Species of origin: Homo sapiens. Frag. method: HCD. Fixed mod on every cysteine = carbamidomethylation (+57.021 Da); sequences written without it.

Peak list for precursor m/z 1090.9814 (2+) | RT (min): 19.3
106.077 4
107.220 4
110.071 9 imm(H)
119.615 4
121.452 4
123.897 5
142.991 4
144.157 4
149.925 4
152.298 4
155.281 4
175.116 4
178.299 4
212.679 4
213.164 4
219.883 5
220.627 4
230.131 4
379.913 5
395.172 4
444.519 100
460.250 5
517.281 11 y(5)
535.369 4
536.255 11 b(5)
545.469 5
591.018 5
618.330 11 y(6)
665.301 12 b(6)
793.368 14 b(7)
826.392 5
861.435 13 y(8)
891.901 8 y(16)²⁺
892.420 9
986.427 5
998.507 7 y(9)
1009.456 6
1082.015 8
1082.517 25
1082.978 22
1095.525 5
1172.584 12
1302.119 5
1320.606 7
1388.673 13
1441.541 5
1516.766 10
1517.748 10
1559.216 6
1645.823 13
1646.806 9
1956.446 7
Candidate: [Gln->pyro-Glu]-QVSTHEQSESSHGWTGPSTR
P(correct): 90%
Could also be: none found
Molecular formula: C90H133N29O35
Calculated mass: 2179.9519 Da
Explained intensity: 20%
Protein match: Filaggrin (FLG, P20930)
Measured neutral mass: 2179.948 Da
Residues whose order the peaks leave open: Q1-T4, S8-S11, G13-W14, G16-R20